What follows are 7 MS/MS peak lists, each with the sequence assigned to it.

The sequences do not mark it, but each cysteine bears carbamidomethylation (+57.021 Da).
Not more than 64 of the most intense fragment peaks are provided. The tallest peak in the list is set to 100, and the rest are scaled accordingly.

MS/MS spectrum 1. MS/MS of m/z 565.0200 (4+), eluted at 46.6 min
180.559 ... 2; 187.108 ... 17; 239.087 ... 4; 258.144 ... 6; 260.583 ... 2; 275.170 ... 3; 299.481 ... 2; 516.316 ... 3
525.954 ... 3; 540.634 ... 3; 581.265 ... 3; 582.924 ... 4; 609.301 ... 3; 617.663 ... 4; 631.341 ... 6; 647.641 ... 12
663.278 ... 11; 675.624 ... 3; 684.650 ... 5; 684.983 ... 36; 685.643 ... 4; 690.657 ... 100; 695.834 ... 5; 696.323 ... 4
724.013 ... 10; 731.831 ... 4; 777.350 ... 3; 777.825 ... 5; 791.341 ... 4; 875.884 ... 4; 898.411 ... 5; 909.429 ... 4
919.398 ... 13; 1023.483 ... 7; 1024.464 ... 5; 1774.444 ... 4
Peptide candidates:
- SVEDRFDQQKNDYDQLQK at M+1 (90%)
Cleavages seen: 9 of 17
Interpreted peaks:
| m/z | ion |
|---|---|
| 275.170 | y2 |
| 516.316 | y4 |
| 631.341 | y5 |
| 909.429 | y7 |
| 1023.483 | y8 |
| 609.301 | y14+++ |
| 647.641 | y15+++ |
| 690.657 | y16+++ |
| 187.108 | b2 |
| 731.831 | b12++ |
| 258.144 | y2-NH3 |
| 695.834 | y11-NH3++ |

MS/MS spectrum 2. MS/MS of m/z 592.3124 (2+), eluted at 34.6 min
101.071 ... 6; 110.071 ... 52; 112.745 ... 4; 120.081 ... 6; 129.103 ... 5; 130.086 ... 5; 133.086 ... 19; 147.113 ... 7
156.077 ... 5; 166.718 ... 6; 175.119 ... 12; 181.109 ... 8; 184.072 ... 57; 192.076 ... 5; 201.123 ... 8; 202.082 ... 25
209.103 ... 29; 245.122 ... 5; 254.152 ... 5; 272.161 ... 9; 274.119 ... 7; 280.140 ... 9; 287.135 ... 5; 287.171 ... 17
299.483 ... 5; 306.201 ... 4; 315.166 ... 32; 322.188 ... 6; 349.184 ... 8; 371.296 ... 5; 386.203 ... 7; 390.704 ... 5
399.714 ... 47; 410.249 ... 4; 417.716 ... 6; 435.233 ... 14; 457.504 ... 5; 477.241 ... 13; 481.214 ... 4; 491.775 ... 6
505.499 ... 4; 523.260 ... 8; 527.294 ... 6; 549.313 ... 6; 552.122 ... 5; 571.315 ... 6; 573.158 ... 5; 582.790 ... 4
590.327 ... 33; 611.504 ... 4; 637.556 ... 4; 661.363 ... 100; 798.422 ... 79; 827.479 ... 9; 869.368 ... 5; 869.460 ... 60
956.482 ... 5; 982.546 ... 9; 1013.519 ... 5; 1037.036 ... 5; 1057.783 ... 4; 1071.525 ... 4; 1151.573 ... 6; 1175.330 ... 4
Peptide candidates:
- [Carbamyl]-SALAHALQSSR (99%)
Precursor error: -0.2 ppm
Cleavages seen: 9 of 10
Interpreted peaks:
| m/z | ion |
|---|---|
| 175.119 | y1 |
| 349.184 | y3 |
| 477.241 | y4 |
| 590.327 | y5 |
| 661.363 | y6 |
| 798.422 | y7 |
| 399.714 | y7++ |
| 869.460 | y8 |
| 435.233 | y8++ |
| 982.546 | y9 |
| 491.775 | y9++ |
| 527.294 | y10++ |
| 202.082 | b2 |
| 315.166 | b3 |
| 386.203 | b4 |
| 523.260 | b5 |
| 245.122 | y2-NH3 |
| 184.072 | b2-H2O |
| 287.171 | a3 |
| 181.109 | internal AH-CO |
| 209.103 | internal AH |
| 280.140 | internal AHA |
| 322.188 | internal LAH |
| 101.071 | immonium Q |
| 110.071 | immonium H |

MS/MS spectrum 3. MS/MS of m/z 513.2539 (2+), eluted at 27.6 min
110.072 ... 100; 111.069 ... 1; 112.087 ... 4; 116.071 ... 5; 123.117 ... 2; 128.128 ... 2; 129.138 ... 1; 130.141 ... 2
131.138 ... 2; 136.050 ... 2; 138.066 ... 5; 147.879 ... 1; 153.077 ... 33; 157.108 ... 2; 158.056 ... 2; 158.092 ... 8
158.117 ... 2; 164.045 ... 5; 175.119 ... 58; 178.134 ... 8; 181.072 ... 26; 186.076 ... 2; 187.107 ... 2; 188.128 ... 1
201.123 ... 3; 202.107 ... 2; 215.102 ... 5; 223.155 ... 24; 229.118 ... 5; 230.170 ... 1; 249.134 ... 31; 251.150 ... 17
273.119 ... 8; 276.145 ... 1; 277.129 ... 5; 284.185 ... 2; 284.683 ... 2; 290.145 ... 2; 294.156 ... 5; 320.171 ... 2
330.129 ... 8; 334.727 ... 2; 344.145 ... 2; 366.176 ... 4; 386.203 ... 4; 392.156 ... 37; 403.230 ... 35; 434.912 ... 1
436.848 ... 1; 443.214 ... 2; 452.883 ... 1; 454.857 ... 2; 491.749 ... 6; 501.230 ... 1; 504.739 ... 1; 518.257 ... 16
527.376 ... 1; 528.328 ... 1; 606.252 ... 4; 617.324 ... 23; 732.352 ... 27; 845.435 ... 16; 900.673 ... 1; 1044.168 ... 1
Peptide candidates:
- [Carbamyl]-HLDVDLDR (99%)
Precursor error: -0.5 ppm
Cleavages seen: 7 of 7
Interpreted peaks:
| m/z | ion |
|---|---|
| 175.119 | y1 |
| 290.145 | y2 |
| 403.230 | y3 |
| 518.257 | y4 |
| 617.324 | y5 |
| 732.352 | y6 |
| 845.435 | y7 |
| 181.072 | b1 |
| 294.156 | b2 |
| 157.108 | y1-H2O |
| 158.092 | y1-NH3 |
| 273.119 | y2-NH3 |
| 386.203 | y3-NH3 |
| 501.230 | y4-NH3 |
| 276.145 | b2-H2O |
| 153.077 | a1 |
| 504.739 | prec-NH3++ |
| 187.107 | internal DV-CO |
| 201.123 | internal LD-CO |
| 215.102 | internal DV |
| 229.118 | internal LD |
| 330.129 | internal DVD |
| 344.145 | internal DLD |
| 443.214 | internal LDVD |
| 110.072 | immonium H |
| 112.087 | immonium R-NH3 |

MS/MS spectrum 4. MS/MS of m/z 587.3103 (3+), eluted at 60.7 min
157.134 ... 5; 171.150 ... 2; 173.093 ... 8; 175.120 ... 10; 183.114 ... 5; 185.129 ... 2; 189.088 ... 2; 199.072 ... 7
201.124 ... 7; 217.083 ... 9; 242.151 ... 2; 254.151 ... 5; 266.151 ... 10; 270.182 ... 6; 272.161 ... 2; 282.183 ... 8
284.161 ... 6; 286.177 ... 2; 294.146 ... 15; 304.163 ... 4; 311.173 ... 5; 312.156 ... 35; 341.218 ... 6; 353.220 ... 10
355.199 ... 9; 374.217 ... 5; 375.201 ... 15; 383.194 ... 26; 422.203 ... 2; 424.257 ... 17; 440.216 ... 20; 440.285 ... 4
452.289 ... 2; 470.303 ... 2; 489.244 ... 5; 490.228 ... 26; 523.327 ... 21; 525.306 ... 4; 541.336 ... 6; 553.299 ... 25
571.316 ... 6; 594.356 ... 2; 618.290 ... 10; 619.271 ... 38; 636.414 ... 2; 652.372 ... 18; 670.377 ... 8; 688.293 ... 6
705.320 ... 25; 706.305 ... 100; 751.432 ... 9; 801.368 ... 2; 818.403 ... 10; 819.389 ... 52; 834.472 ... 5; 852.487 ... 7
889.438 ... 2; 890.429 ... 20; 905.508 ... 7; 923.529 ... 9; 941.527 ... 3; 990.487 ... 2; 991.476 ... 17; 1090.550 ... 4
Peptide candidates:
- ESIAGLVVTAISEDAQ[Deamidated]R (99%)
Precursor error: +5.2 ppm
Cleavages seen: 12 of 16
Interpreted peaks:
| m/z | ion |
|---|---|
| 175.120 | y1 |
| 304.163 | y2 |
| 375.201 | y3 |
| 490.228 | y4 |
| 619.271 | y5 |
| 706.305 | y6 |
| 819.389 | y7 |
| 890.429 | y8 |
| 991.476 | y9 |
| 1090.550 | y10 |
| 217.083 | b2 |
| 571.316 | b6 |
| 670.377 | b7 |
| 941.527 | b10 |
| 688.293 | y6-H2O |
| 199.072 | b2-H2O |
| 312.156 | b3-H2O |
| 383.194 | b4-H2O |
| 440.216 | b5-H2O |
| 553.299 | b6-H2O |
| 652.372 | b7-H2O |
| 751.432 | b8-H2O |
| 852.487 | b9-H2O |
| 923.529 | b10-H2O |
| 189.088 | a2 |
| 157.134 | internal IA-CO |
| 173.093 | internal TA |
| 183.114 | internal SI-H2O |
| 185.129 | internal IA |
| 201.124 | internal SI |
| 242.151 | internal IAG |
| 254.151 | internal SIA-H2O |
| 270.182 | internal GLV |
| 272.161 | internal SIA |
| 286.177 | internal TAI |
| 341.218 | internal AGLV |

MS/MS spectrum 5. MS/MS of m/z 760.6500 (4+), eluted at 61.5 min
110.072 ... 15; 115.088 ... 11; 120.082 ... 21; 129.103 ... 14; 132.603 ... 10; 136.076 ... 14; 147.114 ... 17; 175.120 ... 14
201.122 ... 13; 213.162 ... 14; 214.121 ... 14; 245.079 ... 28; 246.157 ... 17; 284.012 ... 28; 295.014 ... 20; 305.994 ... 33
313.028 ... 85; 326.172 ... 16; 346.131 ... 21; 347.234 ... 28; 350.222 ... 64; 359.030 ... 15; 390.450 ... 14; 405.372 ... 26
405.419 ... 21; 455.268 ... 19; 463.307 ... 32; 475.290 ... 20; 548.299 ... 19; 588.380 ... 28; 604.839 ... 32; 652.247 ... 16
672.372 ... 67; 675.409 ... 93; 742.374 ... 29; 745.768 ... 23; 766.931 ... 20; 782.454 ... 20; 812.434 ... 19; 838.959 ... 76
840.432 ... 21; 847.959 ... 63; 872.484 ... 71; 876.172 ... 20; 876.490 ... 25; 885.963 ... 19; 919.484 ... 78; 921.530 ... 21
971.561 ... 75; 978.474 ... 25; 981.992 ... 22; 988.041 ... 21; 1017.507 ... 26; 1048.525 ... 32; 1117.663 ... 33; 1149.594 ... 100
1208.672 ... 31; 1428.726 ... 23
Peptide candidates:
- LVHILN[Deamidated]MVTGTIHTYPVTEDESLQSLK (90%)
Precursor error: +2.5 ppm
Cleavages seen: 12 of 26
Interpreted peaks:
| m/z | ion |
|---|---|
| 147.114 | y1 |
| 347.234 | y3 |
| 475.290 | y4 |
| 588.380 | y5 |
| 675.409 | y6 |
| 919.484 | y8 |
| 1048.525 | y9 |
| 213.162 | b2 |
| 350.222 | b3 |
| 463.307 | b4 |
| 921.530 | b8 |
| 847.959 | b15++ |
| 129.103 | y1-H2O |
| 838.959 | b15-H2O++ |
| 110.072 | immonium H |
| 136.076 | immonium Y |

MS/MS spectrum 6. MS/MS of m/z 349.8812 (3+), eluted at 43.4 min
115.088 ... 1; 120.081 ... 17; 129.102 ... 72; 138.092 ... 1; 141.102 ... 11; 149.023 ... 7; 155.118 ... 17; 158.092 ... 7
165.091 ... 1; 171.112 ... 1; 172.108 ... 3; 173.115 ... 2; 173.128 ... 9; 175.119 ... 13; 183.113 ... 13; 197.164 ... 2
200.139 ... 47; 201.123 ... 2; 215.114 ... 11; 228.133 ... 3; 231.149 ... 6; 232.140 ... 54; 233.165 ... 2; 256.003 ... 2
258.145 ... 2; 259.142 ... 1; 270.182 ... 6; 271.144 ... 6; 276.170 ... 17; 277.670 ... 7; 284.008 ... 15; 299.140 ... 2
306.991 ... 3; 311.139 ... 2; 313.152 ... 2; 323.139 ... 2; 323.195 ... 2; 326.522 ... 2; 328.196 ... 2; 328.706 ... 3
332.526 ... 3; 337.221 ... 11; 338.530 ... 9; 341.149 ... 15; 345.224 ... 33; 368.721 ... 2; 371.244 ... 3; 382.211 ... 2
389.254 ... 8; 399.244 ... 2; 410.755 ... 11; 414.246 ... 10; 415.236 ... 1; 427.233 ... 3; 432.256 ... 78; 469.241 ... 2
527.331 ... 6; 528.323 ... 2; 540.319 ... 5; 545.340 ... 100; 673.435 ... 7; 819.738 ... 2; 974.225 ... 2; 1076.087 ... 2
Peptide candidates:
- NIFKISLGR (99%)
Precursor error: -1.8 ppm
Cleavages seen: 7 of 8
Interpreted peaks:
| m/z | ion |
|---|---|
| 175.119 | y1 |
| 232.140 | y2 |
| 345.224 | y3 |
| 173.115 | y3++ |
| 432.256 | y4 |
| 545.340 | y5 |
| 673.435 | y6 |
| 337.221 | y6++ |
| 410.755 | y7++ |
| 228.133 | b2 |
| 158.092 | y1-NH3 |
| 215.114 | y2-NH3 |
| 328.196 | y3-NH3 |
| 414.246 | y4-H2O |
| 527.331 | y5-H2O |
| 328.706 | y6-NH3++ |
| 200.139 | a2 |
| 171.112 | internal LG |
| 173.128 | internal IS-CO |
| 183.113 | internal IS-H2O |
| 201.123 | internal IS |
| 258.145 | internal SLG |
| 276.170 | internal FK |
| 389.254 | internal IFK |
| 120.081 | immonium F |

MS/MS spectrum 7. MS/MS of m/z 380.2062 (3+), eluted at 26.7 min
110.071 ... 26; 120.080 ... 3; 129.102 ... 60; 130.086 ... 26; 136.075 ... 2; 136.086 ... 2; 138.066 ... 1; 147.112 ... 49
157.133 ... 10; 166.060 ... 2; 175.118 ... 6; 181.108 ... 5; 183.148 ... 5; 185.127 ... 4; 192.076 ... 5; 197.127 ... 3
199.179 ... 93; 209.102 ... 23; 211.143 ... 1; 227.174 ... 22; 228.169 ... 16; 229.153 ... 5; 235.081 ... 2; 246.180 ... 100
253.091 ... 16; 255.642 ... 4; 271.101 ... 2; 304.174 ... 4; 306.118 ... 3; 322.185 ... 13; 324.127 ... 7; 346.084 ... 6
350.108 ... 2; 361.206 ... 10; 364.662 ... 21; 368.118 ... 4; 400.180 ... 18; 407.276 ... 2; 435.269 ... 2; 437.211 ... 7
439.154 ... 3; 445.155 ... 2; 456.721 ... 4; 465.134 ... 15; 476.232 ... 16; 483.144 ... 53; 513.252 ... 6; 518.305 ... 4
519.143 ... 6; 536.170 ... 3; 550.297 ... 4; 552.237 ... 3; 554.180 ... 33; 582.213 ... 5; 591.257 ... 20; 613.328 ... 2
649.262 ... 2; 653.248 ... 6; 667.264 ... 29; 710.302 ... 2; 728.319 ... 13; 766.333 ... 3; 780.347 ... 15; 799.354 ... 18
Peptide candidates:
- LLIAHDN[Deamidated]DVK (99%)
Precursor error: -5.5 ppm
Cleavages seen: 8 of 9
Interpreted peaks:
| m/z | ion |
|---|---|
| 147.112 | y1 |
| 246.180 | y2 |
| 361.206 | y3 |
| 181.108 | y3++ |
| 476.232 | y4 |
| 591.257 | y5 |
| 728.319 | y6 |
| 364.662 | y6++ |
| 799.354 | y7 |
| 400.180 | y7++ |
| 456.721 | y8++ |
| 227.174 | b2 |
| 129.102 | y1-H2O |
| 130.086 | y1-NH3 |
| 228.169 | y2-H2O |
| 229.153 | y2-NH3 |
| 710.302 | y6-H2O |
| 199.179 | a2 |
| 157.133 | internal IA-CO |
| 185.127 | internal IA |
| 209.102 | internal AH |
| 253.091 | internal HD |
| 322.185 | internal IAH |
| 324.127 | internal AHD |
| 346.084 | internal DN[Deamidated]D |
| 368.118 | internal HDN[Deamidated] |
| 435.269 | internal LIAH |
| 437.211 | internal IAHD |
| 439.154 | internal AHDN[Deamidated] |
| 445.155 | internal DN[Deamidated]DV |
| 483.144 | internal HDN[Deamidated]D |
| 110.071 | immonium H |

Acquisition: This sample is of Homo sapiens origin. The protease used was trypsin. Precursors were fragmented using HCD.